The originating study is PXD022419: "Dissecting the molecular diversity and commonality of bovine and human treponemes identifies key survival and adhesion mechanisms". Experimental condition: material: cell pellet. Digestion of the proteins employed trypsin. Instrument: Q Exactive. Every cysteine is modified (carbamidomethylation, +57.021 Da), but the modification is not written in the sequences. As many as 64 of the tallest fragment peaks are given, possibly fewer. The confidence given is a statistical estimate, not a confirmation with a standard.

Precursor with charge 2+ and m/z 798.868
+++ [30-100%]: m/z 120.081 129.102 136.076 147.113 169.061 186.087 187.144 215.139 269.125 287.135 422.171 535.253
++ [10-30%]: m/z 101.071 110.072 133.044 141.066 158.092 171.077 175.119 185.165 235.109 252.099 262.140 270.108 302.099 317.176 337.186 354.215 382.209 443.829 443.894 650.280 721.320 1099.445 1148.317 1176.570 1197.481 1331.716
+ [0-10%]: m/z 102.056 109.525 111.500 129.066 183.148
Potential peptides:
#1 GQTIVDFDADLCDK, 0.99
PTMs: only the fixed ones
Formula: C67H105N17O26S
Cleavages seen: 8 of 13
Protein match: Nucleoside hydrolase (FUT82_09765, A0A0B7GSZ1)
Position in protein: 281-294
Ions assigned: 101.071 = Imm-Q, 120.081 = Imm-F, 129.102 = y1-H2O, 133.044 = Imm-C(cam), 147.113 = y1, 158.092 = a2, 169.061 = b2-NH3, 186.087 = b2, 187.144 = int TI-CO, 215.139 = int TI, 262.140 = y2, 269.125 = b3-H2O, 270.108 = b3-NH3, 287.135 = b3, 302.099 = int DAD, 382.209 = b4-H2O, 422.171 = y3, 535.253 = y4, 650.280 = y5, 721.320 = y6